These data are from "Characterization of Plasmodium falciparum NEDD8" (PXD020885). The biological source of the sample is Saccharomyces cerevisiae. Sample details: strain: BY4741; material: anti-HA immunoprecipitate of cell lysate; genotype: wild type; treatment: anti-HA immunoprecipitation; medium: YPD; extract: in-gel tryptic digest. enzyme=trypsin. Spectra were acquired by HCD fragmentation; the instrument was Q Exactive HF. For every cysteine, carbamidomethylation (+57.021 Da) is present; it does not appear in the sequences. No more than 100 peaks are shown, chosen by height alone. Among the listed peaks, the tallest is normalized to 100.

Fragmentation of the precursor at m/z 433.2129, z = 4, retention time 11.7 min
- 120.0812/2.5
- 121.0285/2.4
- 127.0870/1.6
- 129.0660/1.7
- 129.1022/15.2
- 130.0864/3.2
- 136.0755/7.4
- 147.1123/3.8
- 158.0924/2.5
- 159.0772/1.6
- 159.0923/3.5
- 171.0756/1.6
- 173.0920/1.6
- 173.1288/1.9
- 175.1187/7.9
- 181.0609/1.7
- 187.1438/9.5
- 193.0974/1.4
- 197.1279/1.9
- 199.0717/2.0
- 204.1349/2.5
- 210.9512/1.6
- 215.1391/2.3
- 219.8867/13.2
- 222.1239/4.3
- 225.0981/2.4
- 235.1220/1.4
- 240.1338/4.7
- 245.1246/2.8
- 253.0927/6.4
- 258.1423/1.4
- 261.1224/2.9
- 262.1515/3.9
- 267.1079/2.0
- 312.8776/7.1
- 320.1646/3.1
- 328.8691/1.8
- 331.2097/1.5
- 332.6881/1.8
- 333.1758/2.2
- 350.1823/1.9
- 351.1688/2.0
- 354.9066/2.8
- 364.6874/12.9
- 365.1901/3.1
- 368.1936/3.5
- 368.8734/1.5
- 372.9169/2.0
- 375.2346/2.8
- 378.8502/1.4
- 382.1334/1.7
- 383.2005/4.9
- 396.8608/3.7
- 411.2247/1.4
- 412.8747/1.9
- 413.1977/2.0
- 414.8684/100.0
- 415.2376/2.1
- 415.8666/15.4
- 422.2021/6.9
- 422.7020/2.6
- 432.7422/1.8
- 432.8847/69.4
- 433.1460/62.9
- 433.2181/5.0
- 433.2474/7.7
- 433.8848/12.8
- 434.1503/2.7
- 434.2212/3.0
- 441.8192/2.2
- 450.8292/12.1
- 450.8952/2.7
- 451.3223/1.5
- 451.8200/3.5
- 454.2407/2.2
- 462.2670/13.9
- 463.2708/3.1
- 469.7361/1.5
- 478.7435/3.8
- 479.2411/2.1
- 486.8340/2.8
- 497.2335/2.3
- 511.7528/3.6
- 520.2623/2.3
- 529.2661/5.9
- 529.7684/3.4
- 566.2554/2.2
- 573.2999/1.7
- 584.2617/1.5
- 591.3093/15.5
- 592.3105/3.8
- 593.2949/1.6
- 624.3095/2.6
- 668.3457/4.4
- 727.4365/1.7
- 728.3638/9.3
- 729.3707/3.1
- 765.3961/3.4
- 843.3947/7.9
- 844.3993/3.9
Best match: EKQESATLDHESISR [confident, 99%]
Precursor error: -3.1 ppm | Intensity explained: 23% | Taxon: Saccharomyces cerevisiae | Precursor neutral mass: 1728.822 Da | Residues whose order the peaks leave open: E1-K2, Q3-A6
Fragment annotation: y1 175.1187; y2 262.1515; y3 375.2346; y4 462.2670; y5 591.3093; y6 728.3638; y6++ 364.6874; y7 843.3947; y7++ 422.2021; y8++ 478.7435; y9++ 529.2661; b2 258.1423; y1-NH3 158.0924; y2-NH3 245.1246; y5-H2O 573.2999; y7-H2O++ 413.1977; y8-H2O++ 469.7361; y9-H2O++ 520.2623; b2-H2O 240.1338; b3-H2O 368.1936; b4-H2O 497.2335; b5-H2O 584.2617; int. DHE 382.1334; y6++ isotope 365.1901; y7++ isotope 422.7020; y4 isotope 463.2708; y8++ isotope 479.2411; y9++ isotope 529.7684; y5 isotope 592.3105; y6 isotope 729.3707; y7 isotope 844.3993